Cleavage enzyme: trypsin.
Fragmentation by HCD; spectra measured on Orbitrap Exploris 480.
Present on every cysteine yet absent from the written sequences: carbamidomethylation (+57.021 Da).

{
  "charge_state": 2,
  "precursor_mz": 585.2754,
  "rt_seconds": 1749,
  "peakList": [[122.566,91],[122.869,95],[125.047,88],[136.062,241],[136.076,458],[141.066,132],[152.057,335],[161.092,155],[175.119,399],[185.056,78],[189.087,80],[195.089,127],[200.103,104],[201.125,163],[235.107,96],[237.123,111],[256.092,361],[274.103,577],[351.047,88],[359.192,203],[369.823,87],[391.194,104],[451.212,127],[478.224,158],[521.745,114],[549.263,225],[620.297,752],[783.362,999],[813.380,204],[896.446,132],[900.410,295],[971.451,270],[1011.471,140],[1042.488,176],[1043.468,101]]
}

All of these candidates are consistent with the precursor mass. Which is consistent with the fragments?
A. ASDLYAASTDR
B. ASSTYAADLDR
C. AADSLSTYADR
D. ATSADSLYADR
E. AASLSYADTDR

A = ASDLYAASTDR. Counting the matched b and y ions gives 9 for A, 2 for B, 1 for C, 1 for D and 2 for E.

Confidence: 0.99
Peak identities:
y1 175.119
y3 391.194
y4 478.224
y5 549.263
y6 620.297
y7 783.362
y8 896.446
y9 1011.471
b3 274.103
b2-18 141.066
b3-18 256.092
ST-28 internal 161.092
ST internal 189.087
YA internal 235.107
immonium Y 136.076